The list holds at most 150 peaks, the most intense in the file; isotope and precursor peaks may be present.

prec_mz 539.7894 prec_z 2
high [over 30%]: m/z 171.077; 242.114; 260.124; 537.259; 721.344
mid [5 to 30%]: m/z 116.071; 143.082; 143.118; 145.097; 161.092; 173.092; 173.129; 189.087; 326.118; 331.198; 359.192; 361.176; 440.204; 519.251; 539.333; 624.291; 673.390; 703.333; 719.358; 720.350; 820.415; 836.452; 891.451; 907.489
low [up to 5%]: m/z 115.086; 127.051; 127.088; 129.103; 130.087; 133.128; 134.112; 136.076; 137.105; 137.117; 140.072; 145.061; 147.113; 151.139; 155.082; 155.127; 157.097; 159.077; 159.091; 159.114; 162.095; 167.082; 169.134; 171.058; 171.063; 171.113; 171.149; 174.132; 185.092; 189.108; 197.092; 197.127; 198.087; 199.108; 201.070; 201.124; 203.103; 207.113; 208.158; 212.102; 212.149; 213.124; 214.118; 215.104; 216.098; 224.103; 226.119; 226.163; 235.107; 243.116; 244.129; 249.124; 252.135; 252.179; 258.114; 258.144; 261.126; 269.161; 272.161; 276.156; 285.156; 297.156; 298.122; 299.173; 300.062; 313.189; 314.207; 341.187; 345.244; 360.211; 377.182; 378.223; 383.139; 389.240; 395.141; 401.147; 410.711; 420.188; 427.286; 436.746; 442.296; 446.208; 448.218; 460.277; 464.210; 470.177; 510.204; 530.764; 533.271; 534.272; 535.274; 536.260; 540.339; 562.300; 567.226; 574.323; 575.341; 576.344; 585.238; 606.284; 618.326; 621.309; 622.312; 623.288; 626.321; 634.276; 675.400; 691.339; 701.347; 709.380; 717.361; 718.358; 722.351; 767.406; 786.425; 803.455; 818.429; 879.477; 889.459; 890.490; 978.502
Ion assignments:
- 133.128: y1-H2O
- 134.112: y1-NH3
- 136.076: Imm-Y
- 151.139: y1
- 161.092: a2
- 162.095: a2 13C
- 171.077: b2-H2O
- 189.087: b2
- 258.114: b3-H2O
- 314.207: y2
- 427.286: y3
- 436.746: y7-H2O 2+
- 634.276: b6-H2O
- 675.400: y5
- 786.425: y6-NH3
- 803.455: y6
- 890.490: y7
Putative peptide: STSQTFIYK(+4.03)
Chance of being right: 75%
Neutral mass: 1077.564 Da

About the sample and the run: The origin of the sample is Homo sapiens. Recorded for this sample: strain: HAP1; material: cells; dose: 5 µM; time: 4 hours; extract: diGly (ubiquitin remnant) peptide enrichment. Enzymatic digestion was performed using trypsin. Data were collected with HCD fragmentation on Q Exactive Plus.